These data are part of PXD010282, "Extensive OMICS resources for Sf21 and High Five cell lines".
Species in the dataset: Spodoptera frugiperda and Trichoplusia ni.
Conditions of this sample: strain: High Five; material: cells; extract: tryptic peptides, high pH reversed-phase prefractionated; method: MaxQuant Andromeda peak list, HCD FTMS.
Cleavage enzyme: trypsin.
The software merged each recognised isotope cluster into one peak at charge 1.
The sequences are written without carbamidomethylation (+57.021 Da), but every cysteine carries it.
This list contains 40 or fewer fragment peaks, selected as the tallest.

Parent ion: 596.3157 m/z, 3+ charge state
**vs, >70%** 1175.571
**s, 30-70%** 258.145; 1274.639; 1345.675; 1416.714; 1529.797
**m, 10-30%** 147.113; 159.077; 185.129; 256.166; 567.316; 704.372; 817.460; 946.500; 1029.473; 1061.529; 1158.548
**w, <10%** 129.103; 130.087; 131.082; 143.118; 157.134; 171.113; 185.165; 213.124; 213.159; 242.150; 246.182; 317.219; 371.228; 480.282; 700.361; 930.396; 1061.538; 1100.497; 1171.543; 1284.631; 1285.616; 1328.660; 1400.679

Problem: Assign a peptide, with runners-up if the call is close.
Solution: TGVLAAVNDELHSYAVK, 99%

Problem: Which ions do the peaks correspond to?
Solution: {"147.11": "y_1", "246.18": "y_2", "317.22": "y_3", "480.28": "y_4", "567.32": "y_5", "704.37": "y_6", "817.46": "y_7", "946.50": "y_8", "1061.53": "y_9", "1175.57": "y_10", "1274.64": "y_11", "1345.68": "y_12", "1416.71": "y_13", "1529.80": "y_14", "159.08": "b_2", "258.15": "b_3", "371.23": "b_4", "129.10": "y_1-H2O", "130.09": "y_1-NH3", "1158.55": "y_10-NH3", "1328.66": "y_12-NH3", "131.08": "a_2", "143.12": "AV-CO internal", "157.13": "LA-CO internal", "171.11": "AV internal", "185.13": "LA internal", "185.17": "VL-CO internal", "213.16": "VL internal", "242.15": "AAV internal", "256.17": "LAA internal"}

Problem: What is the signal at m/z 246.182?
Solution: The peak at m/z 246.182 comes from y_2, that is, the last 2 residues (VK), charge 1+.

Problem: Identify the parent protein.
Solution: 3'(2'),5'-bisphosphate nucleotidase 1 (LOC113508032, A0A7E5X0U1, Trichoplusia ni), residues 317 to 333; it is shared, with other genes numbering 1.

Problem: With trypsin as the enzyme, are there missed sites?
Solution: It has none.